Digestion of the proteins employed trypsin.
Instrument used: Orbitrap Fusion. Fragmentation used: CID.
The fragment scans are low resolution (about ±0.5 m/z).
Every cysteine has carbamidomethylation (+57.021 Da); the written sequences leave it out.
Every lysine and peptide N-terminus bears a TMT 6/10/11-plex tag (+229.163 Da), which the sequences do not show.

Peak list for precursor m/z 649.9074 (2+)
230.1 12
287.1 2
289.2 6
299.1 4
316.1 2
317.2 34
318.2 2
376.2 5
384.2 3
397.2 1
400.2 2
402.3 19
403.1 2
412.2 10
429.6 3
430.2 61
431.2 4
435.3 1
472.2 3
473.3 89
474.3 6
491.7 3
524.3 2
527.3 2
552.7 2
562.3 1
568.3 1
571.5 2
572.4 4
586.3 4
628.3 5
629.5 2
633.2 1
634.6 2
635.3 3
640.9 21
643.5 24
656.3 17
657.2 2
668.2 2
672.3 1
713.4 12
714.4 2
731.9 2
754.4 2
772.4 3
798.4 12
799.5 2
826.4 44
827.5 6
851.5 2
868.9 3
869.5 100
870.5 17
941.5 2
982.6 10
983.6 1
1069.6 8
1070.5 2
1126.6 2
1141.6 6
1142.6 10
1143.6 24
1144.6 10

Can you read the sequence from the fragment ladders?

Precursor (2+) at m/z 649.9074: neutral mass 1297.800 Da.

From the C-terminus, the y series, with water plus one proton (19.018) as its origin:
y1 376.2: +357.2 = K(+229.16)
y2 473.3: +97.1 = P
y3 586.3: +113.0 = L/I
y4 643.5: +57.2 = G
y5 772.4: +128.9 = E
y6 869.5: +97.1 = P
y7 982.6: +113.1 = L/I
MH+ minus the last y ion: 316.2 = S with the terminal +229.16

b ladder from the N-terminus, baseline proton = 1.007:
b1 317.2: +316.2 = S with the terminal +229.16
b2 430.2: +113.0 = L/I
b4 656.3: +226.1 = a mass that would fit E + P, or L/I + L/I
b5 713.4: +57.1 = G
b6 826.4: +113.0 = L/I
What is left from the last b ion to MH+ less water: 454.4 = a mass that would fit K(+229.16) + P

With a calculated mass of 1297.801 Da, SLPEGLPK is the matched peptide. The masses do not tell L from I, so that choice is not read from the ladders.

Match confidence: 0.99
Ions assigned: 289.2 a1, 317.2 b1, 376.2 y1, 402.3 a2, 412.2 b2-H2O, 430.2 b2, 431.2 b2 iso1, 473.3 y2, 474.3 y2 iso1, 491.7 y7^2+, 586.3 y3, 628.3 a4, 640.9 p-H2O^2+, 643.5 y4, 656.3 b4, 657.2 b4 iso1, 713.4 b5, 714.4 b5 iso1, 772.4 y5, 798.4 a6, 826.4 b6, 827.5 b6 iso1, 851.5 y6-H2O, 869.5 y6, 870.5 y6 iso1, 982.6 y7, 983.6 y7 iso1